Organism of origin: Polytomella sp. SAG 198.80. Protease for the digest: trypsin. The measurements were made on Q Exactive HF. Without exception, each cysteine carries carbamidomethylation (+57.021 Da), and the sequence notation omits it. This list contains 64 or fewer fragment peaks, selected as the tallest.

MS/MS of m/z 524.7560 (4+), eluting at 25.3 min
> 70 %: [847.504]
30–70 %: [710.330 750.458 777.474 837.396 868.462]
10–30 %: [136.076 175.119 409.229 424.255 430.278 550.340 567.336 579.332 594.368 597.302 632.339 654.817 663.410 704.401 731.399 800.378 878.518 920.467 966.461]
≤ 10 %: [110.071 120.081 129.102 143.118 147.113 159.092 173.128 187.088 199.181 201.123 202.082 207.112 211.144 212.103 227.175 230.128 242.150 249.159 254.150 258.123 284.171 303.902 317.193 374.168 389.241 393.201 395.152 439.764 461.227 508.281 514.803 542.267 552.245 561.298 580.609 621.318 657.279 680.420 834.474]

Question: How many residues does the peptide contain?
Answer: A total of 19 residues.

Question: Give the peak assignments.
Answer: 175.119 y1 +R, 317.193 y3 +AA, 430.278 y4 +L, 567.336 y5 +H, 284.171 y5(2+), 680.420 y6 +L, 777.474 y7 +P, 389.241 y7(2+), 878.518 y8 +T, 439.764 y8(2+), 542.267 y15(3+), 580.609 y16(3+) +D, 258.123 b2 +AW, 230.128 a2, 110.071 immonium H, 159.092 immonium W

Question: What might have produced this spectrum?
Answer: AWVDASDKDDDTPLHLAAR (0.99)
Likely also present: ASLLLYQDSTHHVAESIGR (4+), giving 561.298 y5, 632.339 y6, 731.399 y7, 868.462 y8